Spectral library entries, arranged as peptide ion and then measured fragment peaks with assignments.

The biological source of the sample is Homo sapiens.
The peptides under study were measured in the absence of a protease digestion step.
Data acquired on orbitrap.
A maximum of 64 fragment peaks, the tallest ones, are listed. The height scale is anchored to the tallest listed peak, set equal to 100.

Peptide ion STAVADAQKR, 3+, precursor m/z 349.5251
74.060	6	T immonium
84.045	8	Q-NH3 immonium
84.081	3	K-NH3 immonium
88.040	2	D immonium
98.061	9	?
101.072	2	Q immonium
102.056	1	?
104.071	4	?
110.072	3	?
116.071	31	?
129.103	6	?
136.039	1	?
141.067	1	?
143.082	21	?
143.118	44	AV-CO internal
145.098	6	TA-CO internal
154.050	4	?
155.082	3	TA-H2O internal
159.077	3	AD-CO internal
161.092	20	a2
171.077	9	b2-H2O
171.113	22	AV internal
173.093	6	TA internal
175.119	10	y1
183.077	1	?
183.114	1	?
187.072	1	AD internal
189.088	11	b2
197.128	1	?
242.114	4	b3-H2O
242.149	1	AVA internal
303.215	4	y2
305.194	3	?
308.147	3	?
309.172	8	y5++
431.273	6	y3
478.226	2	?
485.275	1	?
502.310	32	y4
617.337	26	y5
671.347	2	y6-NH3
688.373	100	y6
787.440	27	y7
858.479	18	y8
Confidence: 0.99

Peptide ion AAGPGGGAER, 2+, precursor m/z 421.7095
60.045	2	?
62.061	1	?
70.066	23	P immonium
72.045	1	?
72.082	3	?
74.061	7	?
84.045	2	E-H2O immonium
84.082	4	?
86.097	2	?
88.040	1	?
102.056	2	E immonium
110.072	6	?
112.087	2	R-NH3 immonium
115.087	13	a2
122.082	1	?
126.056	3	?
127.087	17	GP-CO internal
129.103	8	?
143.082	13	b2
145.098	1	?
147.113	1	?
155.082	15	GP internal
171.113	2	?
175.119	9	y1
185.093	2	?
186.077	1	?
186.125	2	?
187.109	2	?
187.145	9	?
201.124	2	?
204.087	2	?
207.134	2	?
212.104	3	GPG internal
214.119	1	?
215.140	1	?
219.135	2	?
225.135	1	?
226.119	1	AGP internal
226.154	1	?
269.125	2	GPGG internal
279.672	1	?
289.139	3	?
304.162	1	y2
333.153	1	?
341.668	5	y8-H2O++
342.159	2	y8-NH3++
360.147	1	?
371.254	1	?
399.200	5	?
403.164	2	?
432.220	5	y4
443.298	4	?
458.274	2	?
489.242	14	y5
546.264	45	y6
558.341	2	?
575.364	1	?
628.413	6	?
643.317	100	y7
700.335	50	y8
760.411	2	?
771.374	1	y9
781.360	17	?
824.391	5	?
Confidence: 0.99